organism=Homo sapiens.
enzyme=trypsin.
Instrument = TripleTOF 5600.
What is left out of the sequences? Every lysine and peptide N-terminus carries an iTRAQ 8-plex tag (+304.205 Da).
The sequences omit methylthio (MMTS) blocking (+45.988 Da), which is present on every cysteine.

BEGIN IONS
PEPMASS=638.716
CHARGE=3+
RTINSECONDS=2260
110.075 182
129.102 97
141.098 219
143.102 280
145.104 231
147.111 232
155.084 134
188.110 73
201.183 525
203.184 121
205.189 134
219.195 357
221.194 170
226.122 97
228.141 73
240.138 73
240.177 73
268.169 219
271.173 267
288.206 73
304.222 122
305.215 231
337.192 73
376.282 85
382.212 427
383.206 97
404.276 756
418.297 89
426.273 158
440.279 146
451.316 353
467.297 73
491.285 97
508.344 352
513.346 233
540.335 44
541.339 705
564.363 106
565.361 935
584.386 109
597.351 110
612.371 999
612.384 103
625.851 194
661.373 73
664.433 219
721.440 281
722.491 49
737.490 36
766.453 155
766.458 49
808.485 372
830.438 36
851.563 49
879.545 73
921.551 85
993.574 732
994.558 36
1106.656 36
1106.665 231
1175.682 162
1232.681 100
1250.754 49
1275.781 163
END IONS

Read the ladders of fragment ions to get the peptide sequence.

The precursor at m/z 638.716 with charge 3+ has a neutral mass of 1913.126 Da.

Start at 19.018 (water plus a proton) and follow the y series from the C-terminus:
y1 451.316: +432.298 = K(+304.21)
y2 508.344: +57.028 = G
y3 565.361: +57.017 = G
y4 664.433: +99.072 = V
y5 721.440: +57.007 = G
y6 808.485: +87.045 = S
y7 921.551: +113.066 = L/I
From the final y ion to the full peptide (MH+): 992.58 = an open gap

Start at 1.007 (a proton) and follow the b series from the N-terminus:
b1 404.276: +403.269 = V with the terminal +304.21
b2 541.339: +137.063 = H
b3 612.371: +71.032 = A
b5 766.453: +154.082 = possibly G + P (order not shown)
b6 879.545: +113.092 = L/I
b7 993.574: +114.029 = N
b8 1106.665: +113.091 = L/I

These singly charged ions give only part of the sequence: VHA<gap 154.082>LNLSGVGGK. I and L are not distinguished.

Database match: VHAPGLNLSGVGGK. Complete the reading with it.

PG accounts for the 154.082 gap (calc. 154.074).
Its calculated mass is 1913.131 Da, and the precursor gives 1913.126.

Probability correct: 0.99
Fragment annotation: [(271.173, "b2 2+"), (305.215, "tag ion"), (376.282, "a1"), (404.276, "b1"), (440.279, "b6 2+"), (451.316, "y1"), (508.344, "y2"), (513.346, "a2"), (541.339, "b2"), (565.361, "y3"), (584.386, "a3"), (597.351, "b9 2+"), (612.371, "b3"), (625.851, "b10 2+"), (664.433, "y4"), (721.440, "y5"), (766.453, "b5"), (808.485, "y6"), (879.545, "b6"), (921.551, "y7"), (993.574, "b7"), (1106.665, "b8"), (1175.682, "b9-H2O"), (1232.681, "b10-H2O")]